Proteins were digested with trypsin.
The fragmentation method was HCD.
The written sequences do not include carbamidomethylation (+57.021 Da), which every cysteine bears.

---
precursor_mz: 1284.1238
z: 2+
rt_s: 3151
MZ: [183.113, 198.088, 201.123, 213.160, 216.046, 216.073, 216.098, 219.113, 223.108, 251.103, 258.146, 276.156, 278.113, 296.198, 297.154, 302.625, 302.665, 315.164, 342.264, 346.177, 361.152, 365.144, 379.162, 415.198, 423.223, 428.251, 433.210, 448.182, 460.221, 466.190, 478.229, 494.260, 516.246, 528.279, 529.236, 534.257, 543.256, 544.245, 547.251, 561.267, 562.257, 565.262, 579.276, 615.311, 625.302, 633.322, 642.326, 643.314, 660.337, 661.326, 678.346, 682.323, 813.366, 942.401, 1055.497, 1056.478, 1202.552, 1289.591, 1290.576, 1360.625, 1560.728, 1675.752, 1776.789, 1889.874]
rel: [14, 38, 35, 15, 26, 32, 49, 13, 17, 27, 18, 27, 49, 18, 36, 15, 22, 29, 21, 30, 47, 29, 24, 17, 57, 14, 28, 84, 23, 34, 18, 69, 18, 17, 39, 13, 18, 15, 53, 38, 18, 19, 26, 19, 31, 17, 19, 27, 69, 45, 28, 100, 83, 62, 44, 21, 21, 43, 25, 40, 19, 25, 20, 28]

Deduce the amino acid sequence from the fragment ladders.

The neutral mass is 2566.233 Da for the 2+ precursor at m/z 1284.1238.

y fragments, read from the C-terminus, starting with one water and one proton (19.018):
y2 276.156: +257.138 = a mass that would fit E + K, or R + T
y3 423.223: +147.067 = F
y4 494.260: +71.037 = A
y5 625.302: +131.042 = M
y6 682.323: +57.021 = G
y7 813.366: +131.043 = M
y8 942.401: +129.035 = E
y9 1055.497: +113.096 = L/I
y10 1202.552: +147.055 = F
y11 1289.591: +87.039 = S
y12 1360.625: +71.034 = A
y14 1560.728: +200.103 = a mass that would fit L/I + S, or T + V
y15 1675.752: +115.024 = D
y16 1776.789: +101.037 = T
y17 1889.874: +113.085 = L/I
Difference between MH+ and the last y ion: 677.37 = a stretch of undetermined residues

The b-ion series, read from the N-terminus, with a start of 1.007 (one proton):
b2 201.123: +200.116 = a mass that would fit L/I + S, or T + V
b4 478.229: +277.106 = a mass that would fit N + Y
b5 579.276: +101.047 = T
b6 678.346: +99.070 = V

Combined: [200.116][277.106]TVLTD[200.103]ASFLEMGMAF[257.138]. These steps give only the mass of each gap. Mass does not tell L from I, so L stands for either.

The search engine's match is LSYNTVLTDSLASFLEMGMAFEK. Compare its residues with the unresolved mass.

The gap of 200.116 is LS, calculated 200.116.
The gap of 277.106 is YN, calculated 277.106.
The gap of 200.103 is SL, calculated 200.116.
The gap of 257.138 is EK, calculated 257.138.
Calculated mass 2566.234 Da; observed 2566.233 Da.

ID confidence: 0.99
Marked peaks: 276.156 -> y2; 423.223 -> y3; 494.260 -> y4; 625.302 -> y5; 682.323 -> y6; 813.366 -> y7; 942.401 -> y8; 1055.497 -> y9; 1202.552 -> y10; 1289.591 -> y11; 1360.625 -> y12; 1560.728 -> y14; 1675.752 -> y15; 1776.789 -> y16; 1889.874 -> y17; 201.123 -> b2; 478.229 -> b4; 579.276 -> b5; 678.346 -> b6; 258.146 -> y2-H2O; 183.113 -> b2-H2O; 346.177 -> b3-H2O; 460.221 -> b4-H2O; 561.267 -> b5-H2O; 562.257 -> b5-NH3; 660.337 -> b6-H2O; 661.326 -> b6-NH3; 198.088 -> int. NT-H2O; 213.160 -> int. VL; 216.098 -> int. NT; 219.113 -> int. AF; 223.108 -> int. SY-CO; 251.103 -> int. SY; 278.113 -> int. YN; 297.154 -> int. NTV-H2O; 315.164 -> int. NTV; 361.152 -> int. YNT-H2O; 365.144 -> int. SYN; 379.162 -> int. YNT; 428.251 -> int. NTVL; 466.190 -> int. SYNT